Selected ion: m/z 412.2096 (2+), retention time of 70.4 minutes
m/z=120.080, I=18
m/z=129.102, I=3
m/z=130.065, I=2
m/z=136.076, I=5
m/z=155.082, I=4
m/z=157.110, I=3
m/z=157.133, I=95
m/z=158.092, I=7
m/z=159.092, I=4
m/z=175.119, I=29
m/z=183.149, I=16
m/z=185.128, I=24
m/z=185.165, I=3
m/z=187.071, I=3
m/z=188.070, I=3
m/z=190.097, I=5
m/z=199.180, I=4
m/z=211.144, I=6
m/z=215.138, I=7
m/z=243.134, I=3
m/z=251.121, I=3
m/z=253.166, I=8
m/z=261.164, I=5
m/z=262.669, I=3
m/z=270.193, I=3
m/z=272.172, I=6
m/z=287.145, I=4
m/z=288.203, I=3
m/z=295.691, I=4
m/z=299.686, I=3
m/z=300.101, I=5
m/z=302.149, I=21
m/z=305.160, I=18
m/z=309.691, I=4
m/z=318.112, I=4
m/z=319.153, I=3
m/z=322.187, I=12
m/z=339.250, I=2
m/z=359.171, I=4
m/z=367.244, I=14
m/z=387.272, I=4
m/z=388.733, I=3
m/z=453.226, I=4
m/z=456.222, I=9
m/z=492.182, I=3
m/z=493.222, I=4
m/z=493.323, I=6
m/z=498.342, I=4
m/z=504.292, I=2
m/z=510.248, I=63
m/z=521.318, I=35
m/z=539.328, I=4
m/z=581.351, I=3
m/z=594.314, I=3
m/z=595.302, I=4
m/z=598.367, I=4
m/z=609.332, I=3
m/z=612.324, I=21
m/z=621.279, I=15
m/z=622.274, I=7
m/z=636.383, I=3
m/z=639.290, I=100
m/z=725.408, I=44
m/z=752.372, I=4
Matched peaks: [(175.119, "y_1 +R"), (322.187, "y_2 +F"), (453.226, "y_3 +M"), (510.248, "y_4 +G"), (639.290, "y_5 +E"), (752.372, "y_6 +L"), (185.128, "b_2 +AL"), (157.110, "y_1-H2O"), (158.092, "y_1-NH3"), (305.160, "y_2-NH3"), (493.222, "y_4-NH3"), (621.279, "y_5-H2O"), (157.133, "a_2"), (187.071, "internal-EG"), (215.138, "internal-LE-CO"), (243.134, "internal-LE"), (300.101, "internal-EGM-H2O"), (318.112, "internal-EGM"), (120.080, "Imm-F")]
Top candidate: ALEGMFR [near certain, 99%]
Mods: none; Chemical formula: C36H58N10O10S; Precursor error: -1.4 ppm; Intensity explained: 57%; Bonds covered: 6 of 6; Protein's organism: Homo sapiens; Observed mass: 822.405 Da; Order not shown by the fragments: none

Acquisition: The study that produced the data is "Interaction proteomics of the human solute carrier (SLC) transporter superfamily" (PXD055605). The sample comes from Homo sapiens. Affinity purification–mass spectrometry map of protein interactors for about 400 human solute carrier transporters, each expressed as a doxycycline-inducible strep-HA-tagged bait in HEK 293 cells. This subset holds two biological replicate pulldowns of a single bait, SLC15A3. The sample: strain: HEK 293 Jump In T-REx; material: cells; genotype: overexpression of strep-HA-tagged SLC15A3; treatment: doxycycline induction; dose: 1 µg/mL doxycycline; time: 24 h induction; medium: high-glucose DMEM with 10% FBS; extract: StrepTactin affinity purification. For digestion, trypsin was used. For these measurements the instrument was Q Exactive and fragmentation was done by HCD.